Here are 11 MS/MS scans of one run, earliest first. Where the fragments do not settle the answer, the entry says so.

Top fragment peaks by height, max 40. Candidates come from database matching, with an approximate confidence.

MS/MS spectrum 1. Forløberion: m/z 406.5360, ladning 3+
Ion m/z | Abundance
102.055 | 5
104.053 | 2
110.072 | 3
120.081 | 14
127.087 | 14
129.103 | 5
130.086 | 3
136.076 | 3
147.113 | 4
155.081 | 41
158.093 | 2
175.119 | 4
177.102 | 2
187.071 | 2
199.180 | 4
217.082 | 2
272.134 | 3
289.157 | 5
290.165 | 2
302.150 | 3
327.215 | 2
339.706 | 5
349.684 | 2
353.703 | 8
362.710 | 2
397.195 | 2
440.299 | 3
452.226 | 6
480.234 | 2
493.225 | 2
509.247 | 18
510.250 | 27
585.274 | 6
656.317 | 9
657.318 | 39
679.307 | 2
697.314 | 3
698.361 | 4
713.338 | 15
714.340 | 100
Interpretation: no peptide assigned

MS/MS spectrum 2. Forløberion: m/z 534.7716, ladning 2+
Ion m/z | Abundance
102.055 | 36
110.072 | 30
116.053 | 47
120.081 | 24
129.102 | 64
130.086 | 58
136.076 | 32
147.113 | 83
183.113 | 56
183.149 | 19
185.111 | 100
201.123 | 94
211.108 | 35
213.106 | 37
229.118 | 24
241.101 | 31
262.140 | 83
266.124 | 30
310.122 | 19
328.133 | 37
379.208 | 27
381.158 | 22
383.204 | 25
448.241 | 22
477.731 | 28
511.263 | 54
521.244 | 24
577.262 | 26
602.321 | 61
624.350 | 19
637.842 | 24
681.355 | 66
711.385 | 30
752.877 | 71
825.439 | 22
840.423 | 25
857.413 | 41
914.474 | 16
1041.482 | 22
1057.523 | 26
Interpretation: none found

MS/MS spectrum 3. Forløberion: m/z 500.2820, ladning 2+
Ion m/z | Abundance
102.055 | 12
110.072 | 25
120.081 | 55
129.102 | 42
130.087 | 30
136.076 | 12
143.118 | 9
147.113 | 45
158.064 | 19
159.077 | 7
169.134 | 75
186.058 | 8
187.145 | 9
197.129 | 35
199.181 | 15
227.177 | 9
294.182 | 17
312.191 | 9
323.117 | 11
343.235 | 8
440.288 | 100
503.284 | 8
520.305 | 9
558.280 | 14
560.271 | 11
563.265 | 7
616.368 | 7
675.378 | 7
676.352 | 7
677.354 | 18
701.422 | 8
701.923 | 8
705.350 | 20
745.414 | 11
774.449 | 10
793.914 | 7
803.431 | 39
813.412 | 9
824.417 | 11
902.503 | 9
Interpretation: PVFTDPPVK
Match probability: 80%
Matched peaks: 120.081 -> F immonium, 129.102 -> y(1)-H2O, 130.087 -> y(1)-NH3, 147.113 -> y(1), 169.134 -> a(2), 197.129 -> b(2), 294.182 -> internal PPV, 343.235 -> y(3), 440.288 -> y(4), 560.271 -> b(5), 803.431 -> y(7), 902.503 -> y(8)

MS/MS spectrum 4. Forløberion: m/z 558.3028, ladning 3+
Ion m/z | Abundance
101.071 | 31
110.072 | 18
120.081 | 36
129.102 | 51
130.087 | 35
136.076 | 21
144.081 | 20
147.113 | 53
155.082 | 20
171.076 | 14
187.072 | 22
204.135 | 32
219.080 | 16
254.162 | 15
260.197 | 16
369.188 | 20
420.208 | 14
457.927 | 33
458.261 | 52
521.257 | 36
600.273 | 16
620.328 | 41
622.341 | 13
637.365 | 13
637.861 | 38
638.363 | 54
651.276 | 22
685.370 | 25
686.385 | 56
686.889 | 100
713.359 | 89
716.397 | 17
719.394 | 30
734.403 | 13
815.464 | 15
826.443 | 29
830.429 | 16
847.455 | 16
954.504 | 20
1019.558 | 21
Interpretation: unassigned

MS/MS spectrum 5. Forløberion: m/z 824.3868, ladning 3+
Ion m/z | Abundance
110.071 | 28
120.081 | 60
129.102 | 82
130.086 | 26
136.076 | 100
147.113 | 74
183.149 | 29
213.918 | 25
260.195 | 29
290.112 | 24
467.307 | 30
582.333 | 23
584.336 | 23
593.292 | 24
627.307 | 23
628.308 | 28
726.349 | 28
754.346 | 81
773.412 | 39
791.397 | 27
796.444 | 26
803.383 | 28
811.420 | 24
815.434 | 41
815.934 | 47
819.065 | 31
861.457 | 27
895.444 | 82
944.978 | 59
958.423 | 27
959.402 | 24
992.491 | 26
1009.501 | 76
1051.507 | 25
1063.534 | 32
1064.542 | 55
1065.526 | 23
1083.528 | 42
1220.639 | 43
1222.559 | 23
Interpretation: no peptide assigned

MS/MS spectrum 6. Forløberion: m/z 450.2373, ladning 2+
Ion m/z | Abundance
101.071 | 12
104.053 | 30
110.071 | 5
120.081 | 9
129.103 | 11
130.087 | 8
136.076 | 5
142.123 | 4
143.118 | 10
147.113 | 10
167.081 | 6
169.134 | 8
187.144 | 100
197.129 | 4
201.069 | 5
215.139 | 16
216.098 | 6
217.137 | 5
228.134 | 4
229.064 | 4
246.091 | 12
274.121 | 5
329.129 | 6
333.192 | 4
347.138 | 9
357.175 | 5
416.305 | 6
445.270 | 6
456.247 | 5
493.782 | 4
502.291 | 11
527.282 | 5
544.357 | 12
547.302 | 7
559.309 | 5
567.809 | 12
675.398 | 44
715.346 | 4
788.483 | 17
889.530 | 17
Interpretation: no reliable match

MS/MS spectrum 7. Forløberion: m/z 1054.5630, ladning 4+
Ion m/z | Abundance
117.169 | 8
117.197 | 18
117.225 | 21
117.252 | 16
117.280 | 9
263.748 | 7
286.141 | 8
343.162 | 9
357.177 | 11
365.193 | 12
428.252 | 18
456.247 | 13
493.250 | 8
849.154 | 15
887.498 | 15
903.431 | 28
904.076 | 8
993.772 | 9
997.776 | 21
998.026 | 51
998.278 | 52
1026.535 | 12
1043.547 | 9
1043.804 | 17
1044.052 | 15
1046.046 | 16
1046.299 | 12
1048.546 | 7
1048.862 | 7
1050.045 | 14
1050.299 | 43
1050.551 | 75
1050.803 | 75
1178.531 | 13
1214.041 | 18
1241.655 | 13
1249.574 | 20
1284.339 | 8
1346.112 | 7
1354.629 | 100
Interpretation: unknown

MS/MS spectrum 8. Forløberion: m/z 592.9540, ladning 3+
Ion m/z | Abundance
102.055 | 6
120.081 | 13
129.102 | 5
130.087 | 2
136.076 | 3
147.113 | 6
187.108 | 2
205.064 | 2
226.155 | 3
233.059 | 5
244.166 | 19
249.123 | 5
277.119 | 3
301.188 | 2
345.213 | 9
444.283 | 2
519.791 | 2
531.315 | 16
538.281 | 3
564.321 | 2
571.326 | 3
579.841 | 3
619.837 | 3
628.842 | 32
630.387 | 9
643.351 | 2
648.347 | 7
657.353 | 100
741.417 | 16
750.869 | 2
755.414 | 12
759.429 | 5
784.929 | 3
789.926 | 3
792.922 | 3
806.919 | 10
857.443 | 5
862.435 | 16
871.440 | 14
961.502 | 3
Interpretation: none found

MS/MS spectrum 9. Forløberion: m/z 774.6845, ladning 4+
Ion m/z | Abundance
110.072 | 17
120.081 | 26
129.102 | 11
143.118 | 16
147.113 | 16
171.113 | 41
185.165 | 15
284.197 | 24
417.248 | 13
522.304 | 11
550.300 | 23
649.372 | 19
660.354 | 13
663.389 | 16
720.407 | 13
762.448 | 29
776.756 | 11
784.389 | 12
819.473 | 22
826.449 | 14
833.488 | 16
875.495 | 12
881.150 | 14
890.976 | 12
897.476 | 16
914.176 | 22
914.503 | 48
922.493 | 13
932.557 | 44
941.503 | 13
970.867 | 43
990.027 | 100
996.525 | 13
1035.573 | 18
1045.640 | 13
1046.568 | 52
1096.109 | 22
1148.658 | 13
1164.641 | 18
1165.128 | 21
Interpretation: none found

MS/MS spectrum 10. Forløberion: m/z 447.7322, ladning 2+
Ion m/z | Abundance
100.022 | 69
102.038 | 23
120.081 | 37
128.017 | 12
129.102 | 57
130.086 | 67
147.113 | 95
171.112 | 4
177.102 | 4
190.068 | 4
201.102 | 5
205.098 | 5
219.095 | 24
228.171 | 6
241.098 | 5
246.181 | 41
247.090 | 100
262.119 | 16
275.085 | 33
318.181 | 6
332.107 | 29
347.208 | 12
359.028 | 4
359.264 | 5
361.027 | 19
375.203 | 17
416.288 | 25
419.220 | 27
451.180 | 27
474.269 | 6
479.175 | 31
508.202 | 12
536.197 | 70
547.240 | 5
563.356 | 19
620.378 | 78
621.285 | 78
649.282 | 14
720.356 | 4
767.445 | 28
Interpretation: unidentified

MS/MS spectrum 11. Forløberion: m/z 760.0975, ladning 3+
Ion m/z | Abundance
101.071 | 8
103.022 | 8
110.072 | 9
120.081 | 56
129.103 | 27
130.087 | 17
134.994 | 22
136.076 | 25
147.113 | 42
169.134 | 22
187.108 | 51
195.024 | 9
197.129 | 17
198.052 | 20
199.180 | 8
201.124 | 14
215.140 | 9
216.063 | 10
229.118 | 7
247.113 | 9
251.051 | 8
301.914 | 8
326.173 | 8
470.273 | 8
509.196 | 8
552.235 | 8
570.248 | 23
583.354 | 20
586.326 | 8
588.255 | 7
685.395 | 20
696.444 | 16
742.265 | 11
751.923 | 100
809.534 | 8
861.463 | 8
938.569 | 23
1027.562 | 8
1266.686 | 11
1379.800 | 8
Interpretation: DVPVEFLVLNDVELIISHVK
Match probability: 90%
Elemental formula: C106H172N24O31; Monoisotopic mass: 2277.2620 Da; Share of listed intensity explained: 47%; Backbone bonds with an ion: 8 of 19; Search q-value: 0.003; Organism: Mus musculus
Matched peaks: 110.072 -> H immonium, 120.081 -> F immonium, 129.103 -> y(1)-H2O, 130.087 -> y(1)-NH3, 147.113 -> y(1), 187.108 -> a(2), 326.173 -> internal PVE, 470.273 -> y(4), 583.354 -> y(5), 586.326 -> internal PVEFL, 685.395 -> internal PVEFLV, 696.444 -> y(6), 809.534 -> y(7), 938.569 -> y(8), 1266.686 -> y(11), 1379.800 -> y(12)

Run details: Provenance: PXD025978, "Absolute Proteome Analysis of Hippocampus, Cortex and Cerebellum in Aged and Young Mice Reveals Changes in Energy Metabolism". The biological material was derived from Mus musculus. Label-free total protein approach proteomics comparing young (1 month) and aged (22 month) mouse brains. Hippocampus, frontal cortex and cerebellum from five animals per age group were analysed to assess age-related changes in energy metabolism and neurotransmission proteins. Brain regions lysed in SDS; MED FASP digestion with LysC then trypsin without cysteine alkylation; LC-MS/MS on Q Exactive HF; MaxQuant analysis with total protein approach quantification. Conditions of this sample: strain: C57BL/10J; extract: SDS lysate, MED FASP LysC and trypsin digest. Digestion: trypsin. The mass spectrometer used was Q Exactive HF, with HCD as the fragmentation method.